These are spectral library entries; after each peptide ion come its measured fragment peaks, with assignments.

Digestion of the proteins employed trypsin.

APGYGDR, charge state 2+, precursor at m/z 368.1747
70.061 2
70.066 53 imm. P
72.081 28
74.061 4
84.045 2
84.076 1
84.081 27
86.097 14
104.053 2
115.087 7
120.080 4
127.086 2 PG-CO internal
129.092 2
129.102 36
130.086 2
136.076 24 imm. Y
141.090 2
141.102 27 a2
143.117 2
147.112 5
155.081 10 PG internal
157.097 2
158.092 6 y1-NH3
165.054 20
169.097 14 b2
169.133 5
175.119 18 y1
182.063 2
182.081 51
182.129 6
183.149 2
193.096 2
197.128 5
207.114 1
210.124 1
226.119 2 b3
231.673 4
232.140 2
240.170 2
254.186 29
257.196 6
262.700 20
281.150 2
296.196 9
303.177 2
332.656 100 y6²⁺
336.184 2
337.648 2
347.167 11 y3
353.218 3
356.265 7
358.718 4
408.723 1
417.248 2
424.291 2
452.284 4
453.313 4
464.238 2
472.750 12
510.231 11 y4
535.361 2
552.385 7
567.252 51 y5
664.302 5 y6
Estimated confidence: 95%

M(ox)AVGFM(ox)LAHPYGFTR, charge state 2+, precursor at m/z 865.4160
120.081 8 imm. F
129.102 21
136.076 15 imm. Y
147.113 8
155.081 5 b2-CH4SO
159.091 8
175.119 17 y1
191.085 10 a2
201.123 5
216.098 10
219.080 21 b2
226.119 8
254.149 8 b3-CH4SO
276.167 8 y2
311.170 5 b4-CH4SO
318.148 29 b3
450.242 6
480.258 9 y4
605.280 5
643.312 5 y5
674.847 8 y12-CH4SO²⁺
678.329 5 y11²⁺
706.844 14 y12²⁺
718.348 5
724.380 12 y13-CH4SO²⁺
740.373 100 y6
756.376 17 y13²⁺
787.895 5
789.397 6 b8-CH4SO
792.403 7
801.416 41
819.896 5
820.388 5
824.400 5
824.897 5
825.399 6
833.414 65 prec-CH4SO²⁺
847.409 5
856.408 8 prec-H2O²⁺
862.446 6
877.430 44 y7
896.449 5
898.469 7
926.451 14 b9-CH4SO
948.466 27 y8
990.451 10 b9
1029.532 8
1049.502 5
1061.551 17 y9
1099.540 13
1128.583 5
1144.587 14 y10-CH4SO
1164.536 8
1208.588 9 y10
1209.575 5
1257.618 9
1258.605 6
1291.648 5
1327.587 6
1348.684 23 y12-CH4SO
1350.665 5
1412.670 16 y12
1447.721 5
1511.748 5 y13
Estimated confidence: 99%